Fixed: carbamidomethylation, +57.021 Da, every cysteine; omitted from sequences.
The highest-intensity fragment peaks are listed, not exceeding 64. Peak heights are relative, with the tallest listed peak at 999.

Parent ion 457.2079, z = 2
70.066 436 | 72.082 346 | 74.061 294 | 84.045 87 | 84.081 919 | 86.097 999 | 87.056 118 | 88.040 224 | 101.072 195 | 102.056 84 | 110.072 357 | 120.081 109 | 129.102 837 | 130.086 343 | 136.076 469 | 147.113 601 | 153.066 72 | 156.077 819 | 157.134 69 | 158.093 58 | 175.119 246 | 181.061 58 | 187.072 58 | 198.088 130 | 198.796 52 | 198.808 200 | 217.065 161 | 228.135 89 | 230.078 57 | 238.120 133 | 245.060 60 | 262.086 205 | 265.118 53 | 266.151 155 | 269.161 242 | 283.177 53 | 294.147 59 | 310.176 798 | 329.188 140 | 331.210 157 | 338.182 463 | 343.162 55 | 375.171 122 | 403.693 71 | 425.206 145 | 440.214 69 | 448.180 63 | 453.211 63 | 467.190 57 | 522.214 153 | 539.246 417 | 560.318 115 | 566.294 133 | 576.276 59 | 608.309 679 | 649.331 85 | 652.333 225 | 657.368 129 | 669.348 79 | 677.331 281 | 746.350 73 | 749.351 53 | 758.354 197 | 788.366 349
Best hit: M(+15.99)NINDYK
Certainty: high
Modified residues: oxidation on M1
Theoretical neutral mass: 912.4011 Da
Precursor error: +0.1 ppm
Intensity explained: 47%
Cleavages seen: 5 of 6
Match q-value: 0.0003
Order not fixed by the main ion series: M1-N2
Annotated peaks:
| m/z | ion |
|---|---|
| 86.097 | Imm-L/I |
| 84.081 | Imm-K-NH3 |
| 129.102 | y1-H2O |
| 310.176 | y2 |
| 147.113 | y1 |
| 136.076 | Imm-Y |
| 539.246 | y4 |
| 130.086 | y1-NH3 |
| 652.333 | y5 |
| 88.040 | Imm-D |
| 262.086 | b2 |
| 522.214 | y4-NH3 |
| 425.206 | y3 |
| 198.088 | b2-CH4SO |
| 375.171 | b3 |
| 87.056 | Imm-N |
| 245.060 | b2-NH3 |
| 343.162 | internal-IND |
| 749.351 | y6-NH3 |

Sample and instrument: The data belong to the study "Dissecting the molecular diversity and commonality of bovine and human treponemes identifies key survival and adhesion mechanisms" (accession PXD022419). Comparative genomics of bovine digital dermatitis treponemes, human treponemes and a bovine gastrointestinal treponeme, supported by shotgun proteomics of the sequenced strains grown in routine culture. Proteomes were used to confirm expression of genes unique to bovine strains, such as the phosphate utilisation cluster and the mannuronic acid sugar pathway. Experimental condition: organism: Treponema phagedenis; material: cell pellet. The proteins underwent trypsin digestion. Instrument used: Q Exactive.